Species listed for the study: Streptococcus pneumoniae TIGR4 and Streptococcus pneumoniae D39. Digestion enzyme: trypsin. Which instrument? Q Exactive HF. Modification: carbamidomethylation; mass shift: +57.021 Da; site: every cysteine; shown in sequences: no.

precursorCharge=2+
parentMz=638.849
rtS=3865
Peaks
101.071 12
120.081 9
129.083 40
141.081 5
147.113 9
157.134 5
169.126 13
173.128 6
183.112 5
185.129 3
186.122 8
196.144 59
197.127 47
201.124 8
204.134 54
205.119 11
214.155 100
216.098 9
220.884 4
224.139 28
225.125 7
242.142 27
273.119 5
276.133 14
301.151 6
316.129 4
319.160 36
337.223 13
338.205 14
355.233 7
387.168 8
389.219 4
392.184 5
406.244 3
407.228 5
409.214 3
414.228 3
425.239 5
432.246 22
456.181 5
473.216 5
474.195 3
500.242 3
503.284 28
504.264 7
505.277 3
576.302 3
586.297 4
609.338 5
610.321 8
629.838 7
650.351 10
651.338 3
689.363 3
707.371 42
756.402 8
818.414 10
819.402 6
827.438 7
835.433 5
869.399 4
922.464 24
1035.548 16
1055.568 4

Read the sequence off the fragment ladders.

The precursor sits at m/z 638.849 with charge 2+, so the neutral mass is 1275.683 Da.

y ions, from the C-terminus, starting at water plus a proton (19.018):
y1 147.113: +128.095 = K
y2 204.134: +57.021 = G
y3 319.160: +115.026 = D
y4 432.246: +113.086 = L/I
y5 503.284: +71.038 = A
y6 650.351: +147.067 = F
y7 707.371: +57.020 = G
y8 835.433: +128.062 = Q
y9 922.464: +87.031 = S
y10 1035.548: +113.084 = L/I
What is left from the last y ion to MH+: 241.14 = a gap (could be L/I + Q, in either order)

Sequence with mass gaps: [gap 241.14]LSQGFALDGK. L stands for leucine or isoleucine, which have the same mass.

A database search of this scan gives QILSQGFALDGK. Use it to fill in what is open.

QI weighs 241.143, for the gap of 241.14.
Its calculated mass is 1275.682 Da, and the precursor gives 1275.683.

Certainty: confident, 99%
Marked peaks: 214.155 a2 | 204.134 y2 | 707.371 y7 | 319.160 y3 | 503.284 y5 | 224.139 b2-H2O | 922.464 y9 | 432.246 y4 | 1035.548 y10 | 276.133 int. GFA | 338.205 b3-NH3 | 337.223 b3-H2O | 101.071 a1 | 818.414 y8-NH3 | 650.351 y6 | 147.113 y1 | 216.098 int. SQ | 120.081 F immonium | 186.122 y2-H2O | 201.124 int. LS | 756.402 b7-H2O | 610.321 b6-NH3 | 827.438 b8-H2O | 225.125 b2-NH3 | 355.233 b3 | 629.838 prec-H2O++ | 301.151 y3-H2O | 173.128 int. LS-CO | 157.134 int. AL-CO | 609.338 b6-H2O | 425.239 b4-NH3 | 273.119 int. SQG | 835.433 y8 | 183.112 int. LS-H2O | 389.219 int. GFAL | 185.129 int. AL | 409.214 y8-H2O++ | 689.363 y7-H2O